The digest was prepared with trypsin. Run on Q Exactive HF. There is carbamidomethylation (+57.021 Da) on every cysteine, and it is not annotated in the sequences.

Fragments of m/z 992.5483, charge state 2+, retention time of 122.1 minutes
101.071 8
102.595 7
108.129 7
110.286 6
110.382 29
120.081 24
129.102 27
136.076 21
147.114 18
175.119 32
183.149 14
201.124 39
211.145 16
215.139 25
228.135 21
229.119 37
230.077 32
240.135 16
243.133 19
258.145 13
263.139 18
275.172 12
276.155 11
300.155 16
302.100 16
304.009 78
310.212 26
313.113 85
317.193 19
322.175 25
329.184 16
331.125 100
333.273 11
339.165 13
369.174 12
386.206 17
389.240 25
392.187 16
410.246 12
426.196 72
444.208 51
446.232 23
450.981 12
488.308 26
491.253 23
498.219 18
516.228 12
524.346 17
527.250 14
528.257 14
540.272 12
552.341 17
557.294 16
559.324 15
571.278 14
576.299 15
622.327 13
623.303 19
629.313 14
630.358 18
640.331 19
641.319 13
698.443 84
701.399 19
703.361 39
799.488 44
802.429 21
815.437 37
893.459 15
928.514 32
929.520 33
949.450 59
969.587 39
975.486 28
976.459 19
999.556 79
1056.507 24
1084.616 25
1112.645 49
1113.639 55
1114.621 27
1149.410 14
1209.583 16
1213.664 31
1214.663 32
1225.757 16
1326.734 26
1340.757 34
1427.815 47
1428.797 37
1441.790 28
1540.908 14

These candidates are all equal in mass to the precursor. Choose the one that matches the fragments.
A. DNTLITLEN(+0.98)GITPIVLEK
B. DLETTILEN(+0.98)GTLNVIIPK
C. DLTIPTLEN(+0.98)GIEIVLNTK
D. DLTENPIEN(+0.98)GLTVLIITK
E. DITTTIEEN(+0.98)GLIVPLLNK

Choice A, DNTLITLEN(+0.98)GITPIVLEK. How many b and y ions match? 15 for A, 2 for B, 2 for C, 2 for D and 2 for E.

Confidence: 0.99
Ions assigned: {"y1-H2O": 129.10, "y1": 147.11, "b2": 230.08, "y2-H2O": 258.15, "y2": 276.16, "internal-EN(+0.98)G": 302.10, "internal-PIV": 310.21, "b3-H2O": 313.11, "internal-NTL": 329.18, "b3": 331.13, "y3": 389.24, "b4-H2O": 426.20, "b4": 444.21, "y4": 488.31, "b5-NH3": 540.27, "internal-PIVLE": 552.34, "b5": 557.29, "b6-H2O": 640.33, "b6-NH3": 641.32, "y6": 698.44, "y7": 799.49, "y9": 969.59, "y10": 1084.62, "y11": 1213.66, "y11 M+1": 1214.66, "y12": 1326.73, "y13": 1427.82}